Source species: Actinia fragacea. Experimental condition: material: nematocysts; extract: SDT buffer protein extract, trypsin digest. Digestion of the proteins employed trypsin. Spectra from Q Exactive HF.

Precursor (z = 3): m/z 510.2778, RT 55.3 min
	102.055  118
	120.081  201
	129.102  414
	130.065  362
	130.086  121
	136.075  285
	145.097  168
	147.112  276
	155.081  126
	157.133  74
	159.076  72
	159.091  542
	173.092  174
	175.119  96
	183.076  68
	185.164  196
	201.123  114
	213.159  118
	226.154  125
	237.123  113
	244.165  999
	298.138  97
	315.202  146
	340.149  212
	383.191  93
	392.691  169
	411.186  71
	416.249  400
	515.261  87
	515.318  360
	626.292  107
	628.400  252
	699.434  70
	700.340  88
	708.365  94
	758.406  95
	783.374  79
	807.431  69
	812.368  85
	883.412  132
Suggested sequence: EAWKEWALVTAPK [0.99]
PTMs: none
Formula: C73H109N17O19
Theoretical neutral mass: 1527.8086 Da
Precursor mass error: +2.0 ppm
Explained intensity: 66%
Bonds covered: 8 of 12
Observed mass: 1527.812 Da
Order not shown by the fragments: E1-K4, E5-W6
Fragment ions:
244.165 → y2
159.091 → imm. W
129.102 → y1-H2O
416.249 → y4
515.318 → y5
147.112 → y1
628.400 → y6
185.164 → int LV-CO
173.092 → a2
315.202 → y3
883.412 → b7-H2O
226.154 → y2-H2O
130.086 → y1-NH3
213.159 → int LV
102.055 → a1
201.123 → int VT
626.292 → b5-H2O
515.261 → b4
812.368 → b6-H2O
699.434 → y7
183.076 → b2-H2O